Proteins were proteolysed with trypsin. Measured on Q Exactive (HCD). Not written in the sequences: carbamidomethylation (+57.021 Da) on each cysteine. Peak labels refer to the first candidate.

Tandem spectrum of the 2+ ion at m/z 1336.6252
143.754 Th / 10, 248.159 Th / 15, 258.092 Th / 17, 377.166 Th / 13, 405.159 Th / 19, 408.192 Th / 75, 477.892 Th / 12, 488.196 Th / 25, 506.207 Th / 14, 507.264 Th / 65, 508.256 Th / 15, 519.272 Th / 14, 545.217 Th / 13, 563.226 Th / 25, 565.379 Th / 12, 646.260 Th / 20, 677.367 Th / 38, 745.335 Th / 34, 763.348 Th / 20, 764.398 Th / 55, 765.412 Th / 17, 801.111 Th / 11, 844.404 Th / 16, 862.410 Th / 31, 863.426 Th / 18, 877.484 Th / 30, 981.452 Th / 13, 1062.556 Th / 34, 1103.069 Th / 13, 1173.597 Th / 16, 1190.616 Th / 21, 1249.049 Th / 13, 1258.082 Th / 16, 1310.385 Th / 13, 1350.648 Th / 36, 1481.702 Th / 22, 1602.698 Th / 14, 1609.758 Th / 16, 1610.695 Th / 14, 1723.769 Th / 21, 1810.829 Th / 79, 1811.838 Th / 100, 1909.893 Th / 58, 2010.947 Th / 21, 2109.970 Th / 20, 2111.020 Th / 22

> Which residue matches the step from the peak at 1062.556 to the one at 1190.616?
The two peaks differ by 128.060; this matches glutamine (Q), residue mass 128.059.

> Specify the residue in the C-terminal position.
Lysine, K.

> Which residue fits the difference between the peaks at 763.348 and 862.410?
The gap is 99.062, which matches valine (V), residue mass 99.068.

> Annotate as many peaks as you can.
- 248.159: y2+
- 408.192: y3+
- 507.264: y4+
- 677.367: y6+
- 764.398: y7+
- 877.484: y8+
- 1062.556: y10+
- 1190.616: y11+
- 1350.648: y12+
- 1481.702: y13+
- 1609.758: y14+
- 1723.769: y15+
- 1810.829: y16+
- 1909.893: y17+
- 2109.970: y19+
- 563.226: b5+
- 763.348: b7+
- 862.410: b8+
- 1610.695: b14+
- 1173.597: y11-NH3+
- 1249.049: y22-NH3++
- 545.217: b5-H2O+
- 646.260: b6-H2O+
- 745.335: b7-H2O+
- 844.404: b8-H2O+
- 258.092: int(PC)
- 405.159: int(PCF)
- 506.207: int(PCFT)
- 1811.838: y16+ M+1

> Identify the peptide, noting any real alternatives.
TGPCFTVVSNQMCQGQLSGIVCTK
Confidence in the match: very strong

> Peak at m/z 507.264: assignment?
m/z 507.264 is y4+: the last 4 residues (VCTK), charge 1+.

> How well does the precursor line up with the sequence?
The m/z calculates to 1336.6186, so the error is +4.9 ppm.